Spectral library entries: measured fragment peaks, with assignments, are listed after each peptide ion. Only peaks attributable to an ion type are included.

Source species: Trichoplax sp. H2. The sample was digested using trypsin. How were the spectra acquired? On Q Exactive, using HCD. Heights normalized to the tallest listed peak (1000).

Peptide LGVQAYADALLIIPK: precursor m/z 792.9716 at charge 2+
[244.165] 1000 (y2)
[129.102] 912 (y1-H2O)
[1187.693] 415 (y11)
[136.075] 405 (Y immonium)
[147.112] 386 (y1)
[357.248] 342 (y3)
[1116.658] 285 (y10)
[226.154] 144 (y2-H2O)
[270.181] 131 (b3)
[953.601] 115 (y9)
[356.191] 113 (int GVQA)
[285.154] 109 (int GVQ)
[171.112] 107 (b2)
[398.237] 106 (b4)
[130.086] 100 (y1-NH3)
[583.419] 85 (y5)
[1315.771] 74 (y12)
[882.556] 71 (y8)
[300.156] 63 (int DAL)
Estimated probability: 99%

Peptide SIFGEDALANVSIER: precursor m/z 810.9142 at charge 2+
[173.128] 1000 (a2)
[788.421] 793 (y7)
[120.080] 615 (F immonium)
[201.123] 417 (b2)
[504.277] 405 (y4)
[901.511] 397 (y8)
[717.389] 369 (y6)
[972.545] 219 (y9)
[175.119] 217 (y1)
[1420.714] 187 (y13)
[205.098] 153 (int FG)
[334.142] 150 (int FGE)
[1273.625] 128 (y12)
[1087.578] 117 (y10)
[304.161] 97 (y2)
[449.167] 96 (int FGED)
Estimated probability: 99%

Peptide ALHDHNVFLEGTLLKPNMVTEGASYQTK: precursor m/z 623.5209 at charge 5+
[754.371] 1000 (y7)
[626.313] 774 (y5)
[394.195] 583 (b7++)
[984.462] 540 (y9)
[467.729] 516 (b8++)
[524.271] 419 (b9++)
[658.820] 403 (b12-H2O++)
[588.792] 385 (b10++)
[539.281] 364 (y4)
[787.382] 361 (b7)
[951.007] 354 (b17++ 13C)
[934.452] 323 (b8)
[344.661] 314 (b6++)
[883.413] 295 (y8)
[667.826] 276 (b12++)
[231.097] 253 (int TE)
[343.142] 251 (int PNM)
[950.504] 250 (b17++)
[715.363] 241 (b13-H2O++)
[248.160] 236 (y2)
[1047.534] 202 (b9)
[617.300] 200 (b11++)
[359.191] 200 (y3-NH3)
[697.345] 200 (y6)
[471.237] 197 (int KPNM)
[376.218] 174 (y3)
[865.402] 172 (y8-H2O)
[1016.028] 154 (b18++)
[688.315] 123 (b6)
[1560.821] 122 (b14)
[1176.576] 121 (b10)
[358.207] 114 (y3-H2O)
[780.914] 114 (b14++)
[233.164] 99 (int FL-CO)
[736.363] 93 (y7-H2O)
[223.107] 85 (int SY-CO)
[340.199] 81 (int KPN)
[292.128] 80 (int YQ)
[574.275] 78 (b5)
[368.684] 77 (y7-H2O++)
[966.458] 70 (y9-H2O)
[261.159] 69 (int FL)
[322.186] 69 (b3)
[251.102] 68 (int SY)
[243.134] 67 (int LE)
[442.211] 65 (y8++)
[215.138] 62 (int TL)
[242.185] 61 (int LK)
[300.154] 54 (int LEG)
[313.660] 54 (y5++)
[1007.511] 53 (b18-NH3++)
[737.341] 52 (y7-NH3)
[1316.638] 50 (b12-H2O)
[941.993] 50 (b17-NH3++)
[230.149] 49 (y2-H2O)
[230.113] 49 (b6+++)
[390.202] 47 (int FLE)
[1233.600] 47 (b11)
[1447.733] 44 (b13)
[1065.556] 43 (b19++)
[304.655] 29 (y5-H2O++)
Estimated probability: 99%

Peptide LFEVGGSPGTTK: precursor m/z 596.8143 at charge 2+
[86.097] 1000 (L/I immonium)
[233.164] 133 (a2)
[704.355] 82 (y8)
[261.159] 81 (b2)
[120.081] 67 (F immonium)
[803.422] 48 (y9)
[390.202] 38 (b3)
[503.281] 36 (y5)
[932.460] 27 (y10)
[277.119] 12 (int FE)
[147.113] 10 (y1)
Estimated probability: 99%